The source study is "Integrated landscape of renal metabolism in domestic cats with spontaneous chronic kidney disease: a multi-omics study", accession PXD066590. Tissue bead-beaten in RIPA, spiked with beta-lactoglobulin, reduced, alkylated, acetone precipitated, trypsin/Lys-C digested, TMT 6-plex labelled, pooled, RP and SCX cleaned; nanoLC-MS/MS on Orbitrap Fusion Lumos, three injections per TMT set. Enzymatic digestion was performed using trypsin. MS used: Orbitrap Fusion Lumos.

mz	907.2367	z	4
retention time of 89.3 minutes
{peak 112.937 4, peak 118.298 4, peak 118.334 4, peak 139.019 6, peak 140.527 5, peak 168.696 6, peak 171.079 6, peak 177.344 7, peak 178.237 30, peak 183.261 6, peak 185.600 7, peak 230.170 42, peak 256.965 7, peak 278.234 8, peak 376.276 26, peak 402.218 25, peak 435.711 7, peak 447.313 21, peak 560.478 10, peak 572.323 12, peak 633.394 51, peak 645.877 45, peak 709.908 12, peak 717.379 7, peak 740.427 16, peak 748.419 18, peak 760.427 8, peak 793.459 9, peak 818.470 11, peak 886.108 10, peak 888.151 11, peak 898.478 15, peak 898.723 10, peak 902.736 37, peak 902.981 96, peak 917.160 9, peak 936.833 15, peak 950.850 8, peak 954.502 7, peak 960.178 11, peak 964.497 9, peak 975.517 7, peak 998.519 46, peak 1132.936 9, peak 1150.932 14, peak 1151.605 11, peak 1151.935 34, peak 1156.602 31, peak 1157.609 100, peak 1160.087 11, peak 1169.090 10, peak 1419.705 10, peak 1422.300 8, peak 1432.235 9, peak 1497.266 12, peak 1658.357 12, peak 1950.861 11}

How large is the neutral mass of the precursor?
Subtract 1.00728 from the m/z and multiply the result by 4: 3624.918 Da.

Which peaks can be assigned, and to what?
tag ion: 230.170
y1: 376.276
b2: 402.218
y2: 447.313
b4: 572.323
y3: 633.394
b8++: 645.877
b9++: 709.908
b14+++: 740.427
y4: 748.419
b10++: 760.427
b6: 818.470
b19+++: 888.151
precursor-H2O++++: 902.736
precursor-NH3++++: 902.981
b20+++: 917.160
y19+++: 936.833
b21+++: 960.178
y6: 964.497
b22+++: 998.519
y17-NH3++: 1160.087
b22++: 1497.266

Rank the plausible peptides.
(tmt)-GDVAFVK(tmt)DQTVK(tmt)ENTGGNNSEDWAK(tmt), 0.99

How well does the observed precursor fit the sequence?
From the calculated m/z, 907.2372, an error of -0.5 ppm follows.

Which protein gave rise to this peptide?
Serotransferrin (TF, A0ABI7XZV6), residues 557 to 581.

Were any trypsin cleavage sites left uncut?
2, after K7 and K12.

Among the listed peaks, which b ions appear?
b2, b4, b6, b8, b9, b10, b14, b19, b20, b21 and b22.